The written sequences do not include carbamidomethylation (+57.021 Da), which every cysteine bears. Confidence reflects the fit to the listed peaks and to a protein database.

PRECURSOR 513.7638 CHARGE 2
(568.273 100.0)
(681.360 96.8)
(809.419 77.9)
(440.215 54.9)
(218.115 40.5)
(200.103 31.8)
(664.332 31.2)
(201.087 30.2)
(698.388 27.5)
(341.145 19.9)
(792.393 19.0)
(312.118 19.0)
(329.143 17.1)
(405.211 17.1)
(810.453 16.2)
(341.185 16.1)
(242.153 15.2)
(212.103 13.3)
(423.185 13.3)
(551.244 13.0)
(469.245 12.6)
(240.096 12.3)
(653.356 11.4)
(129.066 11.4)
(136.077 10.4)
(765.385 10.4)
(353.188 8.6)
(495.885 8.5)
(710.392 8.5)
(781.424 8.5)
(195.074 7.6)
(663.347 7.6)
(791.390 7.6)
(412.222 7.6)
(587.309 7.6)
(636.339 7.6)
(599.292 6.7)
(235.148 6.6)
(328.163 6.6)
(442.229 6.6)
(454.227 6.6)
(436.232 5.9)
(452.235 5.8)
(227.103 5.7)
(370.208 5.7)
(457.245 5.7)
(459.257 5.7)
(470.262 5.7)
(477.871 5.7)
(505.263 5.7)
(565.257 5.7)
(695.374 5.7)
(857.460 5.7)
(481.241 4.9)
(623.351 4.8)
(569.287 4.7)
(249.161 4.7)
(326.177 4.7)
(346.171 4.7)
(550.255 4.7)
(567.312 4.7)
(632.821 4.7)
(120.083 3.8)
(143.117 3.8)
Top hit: NPEVQLQQA 99%
Mods: none | Chemical formula: C43H71N13O16 | Monoisotopic mass: 1025.5142 Da | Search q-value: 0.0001 | Precursor neutral mass: 1025.513 Da
Fragment assignments:
195.07	b2-17
200.10	y2-18
201.09	y2-17
212.10	b2
218.12	y2
227.10	int. PE
328.16	y3-18
329.14	y3-17
341.15	b3
346.17	y3
370.21	int. QLQ
412.22	a4
423.19	b4-17
440.22	b4
442.23	y4-17
454.23	int. PEVQ
459.26	y4
470.26	int. EVQL
550.26	b5-18
551.24	b5-17
567.31	int. PEVQL
568.27	b5
587.31	y5
663.35	b6-18
664.33	b6-17
681.36	b6
695.37	int. PEVQLQ
781.42	a7
791.39	b7-18
792.39	b7-17
809.42	b7

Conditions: Species of origin: Actinidia chinensis. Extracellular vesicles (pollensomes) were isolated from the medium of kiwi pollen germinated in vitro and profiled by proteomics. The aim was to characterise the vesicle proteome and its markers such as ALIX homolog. The sample: material: extracellular vesicles from pollen; treatment: germinated pollen; medium: germination medium (10% sucrose, boric acid, calcium nitrate). Cleavage enzyme: trypsin. The peptides were measured on TripleTOF 6600.